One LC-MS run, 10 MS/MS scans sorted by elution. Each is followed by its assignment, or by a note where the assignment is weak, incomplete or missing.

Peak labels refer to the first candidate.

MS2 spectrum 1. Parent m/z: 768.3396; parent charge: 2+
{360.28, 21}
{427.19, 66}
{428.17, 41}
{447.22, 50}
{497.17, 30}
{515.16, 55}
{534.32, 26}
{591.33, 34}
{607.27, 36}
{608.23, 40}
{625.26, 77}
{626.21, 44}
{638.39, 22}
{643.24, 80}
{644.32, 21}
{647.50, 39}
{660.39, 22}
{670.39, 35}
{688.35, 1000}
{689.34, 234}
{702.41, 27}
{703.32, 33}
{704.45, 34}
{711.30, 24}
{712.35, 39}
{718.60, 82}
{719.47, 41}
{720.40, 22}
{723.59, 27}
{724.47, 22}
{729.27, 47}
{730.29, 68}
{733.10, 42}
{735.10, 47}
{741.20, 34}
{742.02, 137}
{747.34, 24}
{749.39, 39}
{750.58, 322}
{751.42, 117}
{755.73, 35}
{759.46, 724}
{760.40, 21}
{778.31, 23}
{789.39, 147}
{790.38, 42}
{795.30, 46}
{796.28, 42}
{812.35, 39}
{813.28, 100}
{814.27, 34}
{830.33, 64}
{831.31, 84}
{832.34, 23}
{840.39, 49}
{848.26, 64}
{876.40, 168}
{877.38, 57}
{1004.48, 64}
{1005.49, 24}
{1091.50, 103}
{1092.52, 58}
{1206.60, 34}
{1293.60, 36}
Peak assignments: 688.35 -> y7; 759.46 -> p-H2O++; 689.34 -> y7 isotope; 876.40 -> y9; 789.39 -> y8; 1091.50 -> y11; 831.31 -> b8-NH3; 643.24 -> b6-NH3; 730.29 -> b7-NH3; 427.19 -> b4-H2O; 830.33 -> b8-H2O; 1004.48 -> y10; 848.26 -> b8; 1092.52 -> y11 isotope; 877.38 -> y9 isotope; 515.16 -> b5-NH3; 447.22 -> y4; 729.27 -> b7-H2O; 790.38 -> y8 isotope; 1293.60 -> y13; 670.39 -> y7-H2O; 1206.60 -> y12; 591.33 -> y6; 534.32 -> y5; 747.34 -> b7; 1005.49 -> y10 isotope; 832.34 -> b8-NH3 isotope; 660.39 -> b6; 360.28 -> y3; 644.32 -> b6-NH3 isotope
Proposed peptide: QNSN[Deamidated]SQSTPGSSGQR, probability 0.90
Modifications: deamidation on N4
Theoretical neutral mass: 1534.6608 Da
Precursor mass error: +2.5 ppm
Bonds covered: 11 of 14

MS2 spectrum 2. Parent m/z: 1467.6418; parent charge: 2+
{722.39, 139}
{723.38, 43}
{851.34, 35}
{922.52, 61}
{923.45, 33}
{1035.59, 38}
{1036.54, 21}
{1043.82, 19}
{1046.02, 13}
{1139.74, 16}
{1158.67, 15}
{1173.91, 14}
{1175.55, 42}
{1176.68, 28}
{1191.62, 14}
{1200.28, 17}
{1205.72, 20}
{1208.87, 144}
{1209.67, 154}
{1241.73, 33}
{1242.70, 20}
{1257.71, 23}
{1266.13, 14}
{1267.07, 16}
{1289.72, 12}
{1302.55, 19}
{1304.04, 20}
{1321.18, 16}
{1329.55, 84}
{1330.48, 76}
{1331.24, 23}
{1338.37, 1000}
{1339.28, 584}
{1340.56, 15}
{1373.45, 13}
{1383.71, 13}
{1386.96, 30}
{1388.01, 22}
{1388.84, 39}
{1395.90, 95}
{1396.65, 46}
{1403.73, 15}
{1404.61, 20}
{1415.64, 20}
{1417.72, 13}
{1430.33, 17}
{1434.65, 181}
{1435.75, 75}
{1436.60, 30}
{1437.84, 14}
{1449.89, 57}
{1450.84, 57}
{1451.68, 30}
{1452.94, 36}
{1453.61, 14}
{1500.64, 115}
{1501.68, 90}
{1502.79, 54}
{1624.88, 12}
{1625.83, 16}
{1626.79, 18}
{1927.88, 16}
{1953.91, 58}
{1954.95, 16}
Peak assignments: 1208.87 -> b11; 722.39 -> y6; 723.38 -> y6 isotope; 1175.55 -> y11-H2O; 1035.59 -> y9; 1036.54 -> y9 isotope; 1404.61 -> y13-H2O
Proposed peptide: ESTTSEQSARMTAMDNASKNASEMIDK as its M+1 isotope, probability 0.40

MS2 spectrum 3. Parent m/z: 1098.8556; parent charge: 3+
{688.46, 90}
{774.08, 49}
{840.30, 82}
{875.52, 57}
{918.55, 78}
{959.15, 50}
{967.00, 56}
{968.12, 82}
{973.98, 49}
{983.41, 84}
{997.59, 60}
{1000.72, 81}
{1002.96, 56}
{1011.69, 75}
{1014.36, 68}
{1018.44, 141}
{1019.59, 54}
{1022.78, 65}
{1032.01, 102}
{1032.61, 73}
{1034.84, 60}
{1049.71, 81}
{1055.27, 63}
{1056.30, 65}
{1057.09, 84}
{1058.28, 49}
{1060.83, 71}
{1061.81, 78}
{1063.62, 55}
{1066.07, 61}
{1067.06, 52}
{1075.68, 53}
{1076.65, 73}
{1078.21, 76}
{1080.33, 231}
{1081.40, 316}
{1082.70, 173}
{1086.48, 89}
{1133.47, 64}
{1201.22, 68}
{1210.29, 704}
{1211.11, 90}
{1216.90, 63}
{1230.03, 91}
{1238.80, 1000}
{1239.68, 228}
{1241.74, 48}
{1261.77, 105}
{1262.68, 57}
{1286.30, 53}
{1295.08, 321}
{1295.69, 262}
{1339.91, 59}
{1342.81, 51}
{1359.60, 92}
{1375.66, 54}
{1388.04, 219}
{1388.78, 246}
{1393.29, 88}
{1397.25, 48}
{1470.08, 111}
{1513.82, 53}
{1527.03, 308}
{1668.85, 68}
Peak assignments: 1238.80 -> y27++ or y12; 1210.29 -> y26++; 1295.08 -> y28++; 1527.03 -> y32++; 1388.04 -> y30++; 1082.70 -> y23++; 1018.44 -> y32+++; 1470.08 -> y31++; 1032.01 -> y22++; 1359.60 -> b14 or y29++; 1230.03 -> y27-NH3++ or y27-H2O++; 688.46 -> y13++ or y22+++; 968.12 -> y20++; 875.52 -> b8; 1375.66 -> y13
Proposed peptide: LQNYGELGPGTTGASSSGAGLHWGGPTQSSAYGK as its M+1 isotope, probability 0.45; alternatively LQNYGELGPGTTGASSSGAGLHWGGPTQ[Deamidated]SSAYGK, probability 0.30
Either deamidation, or the instrument picked a heavier isotope.

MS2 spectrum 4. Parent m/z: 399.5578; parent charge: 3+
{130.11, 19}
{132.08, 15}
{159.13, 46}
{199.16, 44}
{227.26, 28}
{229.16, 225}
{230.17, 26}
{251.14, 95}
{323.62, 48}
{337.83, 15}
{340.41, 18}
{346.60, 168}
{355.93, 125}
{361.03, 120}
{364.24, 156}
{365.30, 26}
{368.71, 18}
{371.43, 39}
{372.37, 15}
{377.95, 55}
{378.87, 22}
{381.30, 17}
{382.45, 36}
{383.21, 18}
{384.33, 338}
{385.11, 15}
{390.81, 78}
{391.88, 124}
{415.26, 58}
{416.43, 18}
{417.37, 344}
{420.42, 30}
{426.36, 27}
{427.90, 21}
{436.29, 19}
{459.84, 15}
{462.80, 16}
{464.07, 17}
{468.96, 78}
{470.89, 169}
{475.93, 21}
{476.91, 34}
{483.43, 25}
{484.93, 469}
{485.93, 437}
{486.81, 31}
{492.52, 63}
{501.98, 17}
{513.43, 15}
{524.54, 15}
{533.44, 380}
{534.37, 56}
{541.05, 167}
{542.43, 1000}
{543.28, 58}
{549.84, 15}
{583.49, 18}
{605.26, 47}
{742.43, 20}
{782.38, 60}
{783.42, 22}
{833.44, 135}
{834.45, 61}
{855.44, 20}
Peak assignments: 542.43 -> y9++; 484.93 -> b8++; 533.44 -> b9++; 417.37 -> y7++; 229.16 -> y2; 364.24 -> b3; 833.44 -> y7; 355.93 -> b9+++ or y9-H2O+++; 391.88 -> b7++; 834.45 -> y7 isotope; 782.38 -> b7; 415.26 -> y3; 159.13 -> imm(W); 199.16 -> a2; 227.26 -> b2; 365.30 -> b3 isotope; 783.42 -> b7 isotope; 416.43 -> y3 isotope
Proposed peptide: LLHPPSHWPL, probability 0.99
Modifications: none
Theoretical neutral mass: 1195.6502 Da
Precursor mass error: +1.1 ppm
Bonds covered: 6 of 9
Organism: Homo sapiens
Specificity: one end was not made by the enzyme

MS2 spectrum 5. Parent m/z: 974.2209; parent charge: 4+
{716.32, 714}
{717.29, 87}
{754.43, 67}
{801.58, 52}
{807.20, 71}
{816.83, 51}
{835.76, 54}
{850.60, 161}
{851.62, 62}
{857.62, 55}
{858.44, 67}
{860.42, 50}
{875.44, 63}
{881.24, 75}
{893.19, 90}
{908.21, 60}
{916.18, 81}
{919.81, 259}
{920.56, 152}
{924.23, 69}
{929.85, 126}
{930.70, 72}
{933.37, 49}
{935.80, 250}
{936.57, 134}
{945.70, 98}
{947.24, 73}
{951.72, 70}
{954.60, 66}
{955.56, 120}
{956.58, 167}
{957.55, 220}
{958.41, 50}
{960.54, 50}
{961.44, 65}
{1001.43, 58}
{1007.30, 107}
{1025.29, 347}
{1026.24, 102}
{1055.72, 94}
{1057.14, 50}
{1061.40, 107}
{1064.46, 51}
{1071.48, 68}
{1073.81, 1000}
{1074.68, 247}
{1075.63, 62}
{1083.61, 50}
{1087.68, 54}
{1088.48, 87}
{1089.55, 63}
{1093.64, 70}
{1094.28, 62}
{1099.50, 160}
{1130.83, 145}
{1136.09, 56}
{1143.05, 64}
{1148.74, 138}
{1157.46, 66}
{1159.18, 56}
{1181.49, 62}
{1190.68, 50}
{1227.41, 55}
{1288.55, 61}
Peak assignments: 1073.81 -> y20++; 716.32 -> y20+++; 1025.29 -> y19++; 919.81 -> y9 or y17++; 850.60 -> y24+++; 1099.50 -> y30+++; 1130.83 -> y21++; 1148.74 -> y11; 1007.30 -> y28+++; 1061.40 -> y29+++; 1088.48 -> b9; 1089.55 -> b9 isotope; 875.44 -> b7
Proposed peptide: GDDYFNYNVQQTSTNPPLPEPGYFTKPPIAAHASR as its M+1 isotope, probability 0.50; alternatively GDDYFNYNVQQTSTN[Deamidated]PPLPEPGYFTKPPIAAHASR, probability 0.10

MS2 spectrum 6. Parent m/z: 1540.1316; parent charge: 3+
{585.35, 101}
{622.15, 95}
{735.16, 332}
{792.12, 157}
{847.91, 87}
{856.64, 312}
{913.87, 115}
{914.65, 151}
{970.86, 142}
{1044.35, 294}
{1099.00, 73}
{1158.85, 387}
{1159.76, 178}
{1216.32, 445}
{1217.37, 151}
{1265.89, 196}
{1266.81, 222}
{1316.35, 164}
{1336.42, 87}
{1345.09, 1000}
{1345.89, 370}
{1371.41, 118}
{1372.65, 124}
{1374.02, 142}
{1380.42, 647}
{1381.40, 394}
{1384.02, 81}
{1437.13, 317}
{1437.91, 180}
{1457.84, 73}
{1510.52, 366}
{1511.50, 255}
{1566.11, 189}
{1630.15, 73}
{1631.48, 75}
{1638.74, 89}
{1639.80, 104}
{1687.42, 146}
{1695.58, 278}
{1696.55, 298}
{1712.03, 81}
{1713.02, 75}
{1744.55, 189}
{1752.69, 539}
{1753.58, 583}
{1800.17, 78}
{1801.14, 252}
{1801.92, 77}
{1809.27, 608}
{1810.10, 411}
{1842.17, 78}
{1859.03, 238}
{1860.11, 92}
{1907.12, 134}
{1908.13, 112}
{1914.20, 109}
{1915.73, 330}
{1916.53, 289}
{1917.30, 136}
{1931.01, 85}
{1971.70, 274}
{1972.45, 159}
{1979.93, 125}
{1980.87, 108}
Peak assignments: 1345.09 -> y23++; 1380.42 -> y24++; 1809.27 -> y31++; 1752.69 -> y30++; 1216.32 -> y20++; 1510.52 -> y26++; 1915.73 -> y33++; 1437.13 -> y25++; 1859.03 -> b16 or y32++; 914.65 -> y15++; 1907.12 -> y33-H2O++; 1979.93 -> y34++; 1372.65 -> y11; 585.35 -> y5; 1638.74 -> y28++; 1842.17 -> b16-NH3
Proposed peptide: TNIAFLQNVLNNQQFLAGTVDTQFIDENPELFQ[Deamidated]LRPAQNR, probability 0.15; alternatively TNIAFLQNVLNNQ[Deamidated]QFLAGTVDTQFIDENPELFQLRPAQNR, probability 0.15; alternatively TNIAFLQNVLNNQQ[Deamidated]FLAGTVDTQFIDENPELFQLRPAQNR, probability 0.15; alternatively TNIAFLQNVLNNQQFLAGTVDTQFIDEN[Deamidated]PELFQLRPAQNR, probability 0.10
Same sequence; the site is what is uncertain.

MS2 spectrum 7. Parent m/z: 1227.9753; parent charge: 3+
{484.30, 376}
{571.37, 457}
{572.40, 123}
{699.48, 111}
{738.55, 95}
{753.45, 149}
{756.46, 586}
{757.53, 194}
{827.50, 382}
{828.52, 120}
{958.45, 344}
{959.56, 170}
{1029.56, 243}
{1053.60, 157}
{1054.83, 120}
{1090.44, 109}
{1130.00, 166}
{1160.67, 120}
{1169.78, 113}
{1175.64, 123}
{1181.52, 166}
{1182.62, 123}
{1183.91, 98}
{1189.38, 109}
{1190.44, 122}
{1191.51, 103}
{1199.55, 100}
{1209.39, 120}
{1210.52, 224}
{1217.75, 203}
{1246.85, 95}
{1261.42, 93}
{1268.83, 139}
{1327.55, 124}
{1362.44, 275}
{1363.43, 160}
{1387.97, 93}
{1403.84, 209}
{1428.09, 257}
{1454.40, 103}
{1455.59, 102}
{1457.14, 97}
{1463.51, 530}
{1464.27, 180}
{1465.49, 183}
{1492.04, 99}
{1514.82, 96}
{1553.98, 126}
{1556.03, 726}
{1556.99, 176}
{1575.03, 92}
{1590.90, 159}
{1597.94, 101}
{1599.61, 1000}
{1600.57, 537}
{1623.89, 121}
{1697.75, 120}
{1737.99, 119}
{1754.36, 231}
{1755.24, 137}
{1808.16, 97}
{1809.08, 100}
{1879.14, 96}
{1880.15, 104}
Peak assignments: 1599.61 -> b35++; 1556.03 -> b34++; 756.46 -> y7; 1463.51 -> b32++; 571.37 -> y5; 827.50 -> y8; 484.30 -> y4; 958.45 -> y9; 1428.09 -> b31++; 1029.56 -> y10; 1754.36 -> b38++; 1403.84 -> y14; 1217.75 -> y12; 757.53 -> y7 isotope; 1465.49 -> y31++; 959.56 -> y9 isotope; 1181.52 -> b12; 1590.90 -> b35-H2O++; 1053.60 -> b11; 753.45 -> b8; 1182.62 -> b12 isotope; 572.40 -> y5 isotope; 1160.67 -> y11; 828.52 -> y8 isotope; 1737.99 -> b18; 699.48 -> y6; 1090.44 -> b24++; 1514.82 -> y32++
Proposed peptide: AQAALQAVNSVQSGN[Deamidated]LALAASAAAVDAGMAMAGQSPVLR, probability 0.55; alternatively AQAALQAVNSVQ[Deamidated]SGNLALAASAAAVDAGMAMAGQSPVLR, probability 0.25; alternatively AQAALQAVN[Deamidated]SVQSGNLALAASAAAVDAGMAMAGQSPVLR, probability 0.05
Same sequence; the site is what is uncertain.
Organism: Homo sapiens

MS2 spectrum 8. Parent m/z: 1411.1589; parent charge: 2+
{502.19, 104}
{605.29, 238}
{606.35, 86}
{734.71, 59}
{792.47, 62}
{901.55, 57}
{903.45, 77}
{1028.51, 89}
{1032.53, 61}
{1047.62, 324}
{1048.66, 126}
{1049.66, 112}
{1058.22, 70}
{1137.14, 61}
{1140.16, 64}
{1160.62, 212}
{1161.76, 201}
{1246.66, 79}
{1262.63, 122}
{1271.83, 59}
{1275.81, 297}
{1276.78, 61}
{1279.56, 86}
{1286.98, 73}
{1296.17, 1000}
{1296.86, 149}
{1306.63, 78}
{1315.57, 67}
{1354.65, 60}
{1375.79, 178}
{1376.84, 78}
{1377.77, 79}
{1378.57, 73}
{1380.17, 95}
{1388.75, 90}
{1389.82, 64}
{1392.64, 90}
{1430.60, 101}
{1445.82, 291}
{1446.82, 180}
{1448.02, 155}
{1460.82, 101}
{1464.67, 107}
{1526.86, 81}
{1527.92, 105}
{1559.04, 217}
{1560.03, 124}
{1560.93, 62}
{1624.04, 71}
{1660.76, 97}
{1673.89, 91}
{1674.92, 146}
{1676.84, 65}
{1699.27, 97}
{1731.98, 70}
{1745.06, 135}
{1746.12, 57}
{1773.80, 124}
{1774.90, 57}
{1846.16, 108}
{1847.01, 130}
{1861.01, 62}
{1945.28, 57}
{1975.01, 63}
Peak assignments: 1296.17 -> y24++; 605.29 -> y5; 1375.79 -> b12; 1674.92 -> y16; 1773.80 -> b16; 1262.63 -> b11; 1527.92 -> b14-H2O; 1660.76 -> b15; 606.35 -> y5 isotope; 1376.84 -> b12 isotope; 903.45 -> y8-NH3; 734.71 -> y6; 1774.90 -> b16 isotope
Proposed peptide: TEPM[Oxidation]AWNETADLGLDIGAQ[Deamidated]GEPLGYR, probability 0.35; alternatively TEPM[Oxidation]AWNETADLGLDIGAQGEPLGYR as its M+1 isotope, probability 0.30

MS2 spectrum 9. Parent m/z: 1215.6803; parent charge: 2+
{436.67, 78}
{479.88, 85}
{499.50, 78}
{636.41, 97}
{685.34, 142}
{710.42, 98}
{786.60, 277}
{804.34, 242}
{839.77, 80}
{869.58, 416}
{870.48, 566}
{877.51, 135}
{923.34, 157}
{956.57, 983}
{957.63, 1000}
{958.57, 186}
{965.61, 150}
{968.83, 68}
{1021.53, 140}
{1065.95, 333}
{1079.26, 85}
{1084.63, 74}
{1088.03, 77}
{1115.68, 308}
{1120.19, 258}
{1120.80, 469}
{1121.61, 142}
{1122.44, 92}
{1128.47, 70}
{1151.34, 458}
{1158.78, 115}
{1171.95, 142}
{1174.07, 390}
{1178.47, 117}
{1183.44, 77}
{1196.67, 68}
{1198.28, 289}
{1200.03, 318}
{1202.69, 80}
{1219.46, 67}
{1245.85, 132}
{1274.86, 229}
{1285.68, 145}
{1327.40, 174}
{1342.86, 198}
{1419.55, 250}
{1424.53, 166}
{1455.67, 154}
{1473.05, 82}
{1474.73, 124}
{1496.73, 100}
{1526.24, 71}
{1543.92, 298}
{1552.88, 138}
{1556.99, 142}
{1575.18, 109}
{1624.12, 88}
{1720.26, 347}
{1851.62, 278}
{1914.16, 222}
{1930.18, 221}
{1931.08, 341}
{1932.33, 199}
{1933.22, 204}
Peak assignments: 957.63 -> y9; 956.57 -> b8-H2O; 870.48 -> y15++; 1914.16 -> b16; 958.57 -> y9 isotope; 1455.67 -> y13 or b12-NH3; 1552.88 -> y14; 877.51 -> b7; 1473.05 -> b12; 499.50 -> y5-NH3
Proposed peptide: NNVLHLWPFTIHDLRGLGAKK as its M+1 isotope, probability 0.45

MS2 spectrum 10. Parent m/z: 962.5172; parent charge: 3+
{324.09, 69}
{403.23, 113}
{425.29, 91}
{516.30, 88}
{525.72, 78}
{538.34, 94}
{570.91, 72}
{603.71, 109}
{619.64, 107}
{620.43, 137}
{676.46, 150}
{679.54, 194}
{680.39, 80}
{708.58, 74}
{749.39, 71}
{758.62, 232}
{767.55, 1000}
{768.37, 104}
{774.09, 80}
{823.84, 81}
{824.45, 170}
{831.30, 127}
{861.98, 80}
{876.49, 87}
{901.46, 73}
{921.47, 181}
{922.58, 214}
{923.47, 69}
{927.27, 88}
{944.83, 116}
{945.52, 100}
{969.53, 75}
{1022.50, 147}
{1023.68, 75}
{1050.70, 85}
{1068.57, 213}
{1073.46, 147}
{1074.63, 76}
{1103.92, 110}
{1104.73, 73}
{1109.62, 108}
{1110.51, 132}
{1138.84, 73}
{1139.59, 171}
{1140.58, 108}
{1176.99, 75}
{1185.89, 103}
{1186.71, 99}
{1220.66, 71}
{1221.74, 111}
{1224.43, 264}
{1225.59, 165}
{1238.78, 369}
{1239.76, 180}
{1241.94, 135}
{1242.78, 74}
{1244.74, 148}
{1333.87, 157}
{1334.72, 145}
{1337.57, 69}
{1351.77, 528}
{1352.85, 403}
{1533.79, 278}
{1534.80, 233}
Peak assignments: 767.55 -> y13++; 1351.77 -> b14; 1352.85 -> b14 isotope; 1238.78 -> b13; 1533.79 -> y13; 1534.80 -> y13 isotope; 758.62 -> y13-H2O++; 1068.57 -> b11; 921.47 -> y7; 1239.76 -> b13 isotope; 1139.59 -> b12; 676.46 -> b14++; 1022.50 -> y8; 1241.94 -> b24++; 831.30 -> b17++; 403.23 -> y3; 1103.92 -> b22++; 1140.58 -> b12 isotope; 1109.62 -> y9; 516.30 -> y4; 823.84 -> y14++; 969.53 -> b10; 1023.68 -> y8 isotope; 1220.66 -> b13-H2O; 1337.57 -> y11
Proposed peptide: QILGQLDGGSVAVLPVIDSTNQYLLDR as its M+1 isotope, probability 0.70; alternatively QILGQLDGGSVAVLPVIDSTN[Deamidated]QYLLDR, probability 0.10; alternatively QILGQLDGGSVAVLPVIDSTNQ[Deamidated]YLLDR, probability 0.05
Organism: Escherichia coli

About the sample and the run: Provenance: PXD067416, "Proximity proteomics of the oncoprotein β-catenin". Sample species: Homo sapiens. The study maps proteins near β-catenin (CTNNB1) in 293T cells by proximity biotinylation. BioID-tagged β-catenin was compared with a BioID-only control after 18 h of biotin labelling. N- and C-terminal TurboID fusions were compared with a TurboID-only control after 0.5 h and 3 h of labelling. Sample details: strain: HEK293T; material: cells, streptavidin pull-down of biotinylated proteins; genotype: BioID-CTNNB1 fusion, transient; treatment: biotin; dose: 50 µM biotin; time: 18 h biotin labelling; medium: DMEM with 10% fetal bovine serum. Digested with trypsin. Acquisition: CID on LTQ Orbitrap Velos. Fragment tolerance: 0.5 m/z.